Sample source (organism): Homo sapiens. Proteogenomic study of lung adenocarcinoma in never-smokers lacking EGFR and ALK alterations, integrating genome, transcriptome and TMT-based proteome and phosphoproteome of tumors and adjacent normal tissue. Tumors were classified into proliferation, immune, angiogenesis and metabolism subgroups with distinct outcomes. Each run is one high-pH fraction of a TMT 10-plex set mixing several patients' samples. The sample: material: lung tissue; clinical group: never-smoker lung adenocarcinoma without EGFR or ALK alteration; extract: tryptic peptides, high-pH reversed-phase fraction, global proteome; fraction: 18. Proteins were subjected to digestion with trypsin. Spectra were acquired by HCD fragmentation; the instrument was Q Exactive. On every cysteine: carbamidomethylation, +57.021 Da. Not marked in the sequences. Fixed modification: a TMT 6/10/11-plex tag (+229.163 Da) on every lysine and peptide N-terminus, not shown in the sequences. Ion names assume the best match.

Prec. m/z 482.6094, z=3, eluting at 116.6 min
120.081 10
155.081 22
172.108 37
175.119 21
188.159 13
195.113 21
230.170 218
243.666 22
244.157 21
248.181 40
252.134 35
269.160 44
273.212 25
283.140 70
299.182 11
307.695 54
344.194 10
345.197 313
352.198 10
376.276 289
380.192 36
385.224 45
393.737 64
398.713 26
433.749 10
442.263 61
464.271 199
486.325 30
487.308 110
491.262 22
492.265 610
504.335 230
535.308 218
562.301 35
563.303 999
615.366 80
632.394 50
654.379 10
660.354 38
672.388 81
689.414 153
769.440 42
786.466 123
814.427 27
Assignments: 120.081 = imm F | 155.081 = int PG | 195.113 = int PP | 230.170 = tag ion | 244.157 = y2-NH3++ | 252.134 = int PPG | 283.140 = int PGQ | 345.197 = b1 | 376.276 = y1 | 380.192 = int PPGQ | 385.224 = y5-NH3++ | 393.737 = y5++ | 433.749 = y6-NH3++ | 442.263 = y6++ | 464.271 = a2 | 486.325 = y2-H2O | 487.308 = y2-NH3 | 492.265 = b2 | 504.335 = y2 | 535.308 = a3 | 563.303 = b3 | 615.366 = y3-NH3 | 632.394 = y3 | 660.354 = b4 | 672.388 = y4-NH3 | 689.414 = y4 | 769.440 = y5-NH3 | 786.466 = y5 | 814.427 = b6
Plausible peptides:
  DFAPPGQQK [confident]
Precursor mass error: -1.1 ppm
Share of listed intensity explained: 92%
Bonds covered: 8 of 8
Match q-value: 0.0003
Source protein: Voltage-gated monoatomic cation channel TMEM109 (TMEM109, Q9BVC6)
Residues: 38-46
Measured neutral mass: 1444.806 Da
Residues whose order the peaks leave open: none